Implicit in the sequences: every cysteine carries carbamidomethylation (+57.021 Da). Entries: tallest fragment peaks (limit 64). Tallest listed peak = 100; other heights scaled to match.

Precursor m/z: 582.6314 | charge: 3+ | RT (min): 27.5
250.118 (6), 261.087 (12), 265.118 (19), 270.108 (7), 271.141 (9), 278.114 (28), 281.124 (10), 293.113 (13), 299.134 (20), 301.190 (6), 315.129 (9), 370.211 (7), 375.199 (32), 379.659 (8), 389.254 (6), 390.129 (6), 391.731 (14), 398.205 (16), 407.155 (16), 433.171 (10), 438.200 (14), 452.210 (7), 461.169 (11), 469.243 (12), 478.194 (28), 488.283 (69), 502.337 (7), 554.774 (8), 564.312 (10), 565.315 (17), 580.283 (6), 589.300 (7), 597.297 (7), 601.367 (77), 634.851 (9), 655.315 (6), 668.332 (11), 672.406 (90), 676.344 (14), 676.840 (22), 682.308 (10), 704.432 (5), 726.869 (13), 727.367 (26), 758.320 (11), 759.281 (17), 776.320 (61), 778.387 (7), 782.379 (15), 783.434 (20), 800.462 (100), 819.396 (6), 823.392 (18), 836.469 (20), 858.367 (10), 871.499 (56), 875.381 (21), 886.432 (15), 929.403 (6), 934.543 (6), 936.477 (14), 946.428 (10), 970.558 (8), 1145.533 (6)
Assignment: YNEAPSNVAQAIIEAR
Match confidence: 99%
Other candidates: none
PTMs: none
Chemical formula: C75H120N22O26
Theoretical neutral mass: 1744.8744 Da
Precursor error: -1.2 ppm
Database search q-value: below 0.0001
Observed mass: 1744.872 Da
Order not fixed by the main ion series: Y1-N2, P5-N7, E14-R16
Fragment ions: 375.20 -> y3, 488.28 -> y4, 601.37 -> y5, 301.19 -> y5²⁺, 672.41 -> y6, 800.46 -> y7, 871.50 -> y8, 970.56 -> y9, 634.85 -> y12²⁺, 278.11 -> b2, 407.16 -> b3, 478.19 -> b4, 776.32 -> b7, 875.38 -> b8, 946.43 -> b9, 1145.53 -> b11, 783.43 -> y7-NH3, 391.73 -> y7-H2O²⁺, 261.09 -> b2-NH3, 390.13 -> b3-NH3, 461.17 -> b4-NH3, 758.32 -> b7-H2O, 858.37 -> b8-NH3, 929.40 -> b9-NH3, 250.12 -> a2, 271.14 -> internal-AQA, 281.12 -> internal-PSN-H2O, 299.13 -> internal-PSN, 315.13 -> internal-NEA, 370.21 -> internal-VAQA, 398.21 -> internal-PSNV, 469.24 -> internal-PSNVA, 597.30 -> internal-PSNVAQ

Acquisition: Protein digestion was performed with trypsin. Instrument = Orbitrap Exploris 480; fragmentation = HCD.